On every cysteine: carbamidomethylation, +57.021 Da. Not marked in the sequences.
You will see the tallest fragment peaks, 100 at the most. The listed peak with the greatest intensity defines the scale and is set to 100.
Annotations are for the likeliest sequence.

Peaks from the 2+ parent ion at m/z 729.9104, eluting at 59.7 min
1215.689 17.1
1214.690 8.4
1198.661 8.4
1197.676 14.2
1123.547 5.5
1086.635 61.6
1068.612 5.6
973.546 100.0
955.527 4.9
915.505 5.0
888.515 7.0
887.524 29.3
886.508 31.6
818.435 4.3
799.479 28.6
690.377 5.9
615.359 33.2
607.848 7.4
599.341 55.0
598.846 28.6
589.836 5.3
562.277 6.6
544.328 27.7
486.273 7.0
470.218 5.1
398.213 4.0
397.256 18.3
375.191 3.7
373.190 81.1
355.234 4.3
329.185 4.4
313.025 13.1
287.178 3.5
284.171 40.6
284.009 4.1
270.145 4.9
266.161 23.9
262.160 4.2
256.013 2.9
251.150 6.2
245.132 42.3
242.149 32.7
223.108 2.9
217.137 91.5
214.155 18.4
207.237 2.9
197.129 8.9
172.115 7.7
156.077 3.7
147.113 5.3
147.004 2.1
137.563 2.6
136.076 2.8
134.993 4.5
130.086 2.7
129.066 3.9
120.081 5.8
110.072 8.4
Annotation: y1 at 147.113, y2 at 284.171, y3 at 397.256, y4 at 544.328, y5 at 615.359, y7 at 799.479, y8 at 886.508, y9 at 973.546, y10 at 1086.635, y11 at 1214.690, y11(2+) at 607.848, b2 at 245.132, b3 at 373.190, b4 at 486.273, b9 at 915.505, y1-NH3 at 130.086, y2-H2O at 266.161, y9-H2O at 955.527, y10-H2O at 1068.612, y11-H2O(2+) at 598.846, y11-NH3(2+) at 599.341, a2 at 217.137, internal-LQ-CO at 214.155, internal-LQ at 242.149, internal-LH at 251.150, internal-LQL at 355.234, immonium H at 110.072, immonium F at 120.081
Candidate: MLQLSSALAFLHK - 99%
Molecular formula: C67H111N17O17S | Monoisotopic mass: 1457.8065 Da | Precursor mass error: -0.1 ppm | Intensity explained: 80% | Protein: Serine/threonine-protein kinase PDIK1L (PDIK1L, Q8N165) | Position in protein: 145-157 | Taxon: Homo sapiens | Precursor neutral mass: 1457.806 Da | Order not fixed by the main ion series: M1-L2, A7-L8

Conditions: Species of origin: Homo sapiens. Fragmentation technique: HCD.